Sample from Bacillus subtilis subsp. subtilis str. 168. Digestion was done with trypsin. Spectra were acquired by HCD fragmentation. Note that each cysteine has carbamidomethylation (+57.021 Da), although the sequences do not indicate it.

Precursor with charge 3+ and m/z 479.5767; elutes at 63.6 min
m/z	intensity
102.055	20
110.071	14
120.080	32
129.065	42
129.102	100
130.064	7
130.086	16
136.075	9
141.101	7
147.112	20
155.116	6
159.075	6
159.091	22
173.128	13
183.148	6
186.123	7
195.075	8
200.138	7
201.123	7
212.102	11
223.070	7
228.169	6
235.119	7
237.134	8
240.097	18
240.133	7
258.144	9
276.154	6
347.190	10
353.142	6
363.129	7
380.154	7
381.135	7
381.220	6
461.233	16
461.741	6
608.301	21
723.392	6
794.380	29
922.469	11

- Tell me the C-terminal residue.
  Lysine, symbol K.

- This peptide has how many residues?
  It has 12 residues.

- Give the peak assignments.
  * 147.11 = y1
* 276.15 = y2
* 347.19 = y3
* 461.23 = y4
* 608.30 = y5
* 794.38 = y6
* 922.47 = y7
* 461.74 = y7^2+
* 129.10 = y1-H2O
* 130.09 = y1-NH3
* 258.14 = y2-H2O
* 240.10 = b2-H2O
* 102.06 = a1
* 159.08 = int GT
* 173.13 = int TV-CO
* 201.12 = int TV
* 228.17 = int VK
* 120.08 = imm F
* 159.09 = imm W

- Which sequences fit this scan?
  EQGTVKWFNAEK (high, 99%)

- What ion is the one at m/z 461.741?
  Identity of m/z 461.741: y7^2+ - the last 7 residues (KWFNAEK), charge 2+.

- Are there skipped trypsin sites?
  Missed cleavage count: 1; located after K6.

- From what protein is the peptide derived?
  Cold shock protein CspC (cspC, P39158), residues 2 to 13.